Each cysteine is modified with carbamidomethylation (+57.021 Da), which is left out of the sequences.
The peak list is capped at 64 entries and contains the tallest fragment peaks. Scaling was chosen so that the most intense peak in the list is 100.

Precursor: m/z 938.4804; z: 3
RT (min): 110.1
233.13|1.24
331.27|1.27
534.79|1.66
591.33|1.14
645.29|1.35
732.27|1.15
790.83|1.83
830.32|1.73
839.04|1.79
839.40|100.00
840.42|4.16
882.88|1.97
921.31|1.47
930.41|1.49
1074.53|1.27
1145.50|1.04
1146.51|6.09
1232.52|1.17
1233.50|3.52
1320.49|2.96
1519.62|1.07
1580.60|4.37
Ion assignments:
m/z 1145.50: y10
m/z 1232.52: y11
m/z 1519.62: y14
Best candidate: M[+15.9949]IPKPEEINLLTGESATQQQIEAEK, probability 80%
Observed mass: 2812.419 Da

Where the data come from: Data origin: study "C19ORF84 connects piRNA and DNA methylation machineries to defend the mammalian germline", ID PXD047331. The sample analysed here came from Mus musculus. The digest was prepared with trypsin. Spectra were acquired by HCD fragmentation; the instrument was Orbitrap Fusion Lumos. Expect fragment mass errors of up to 0.5 m/z.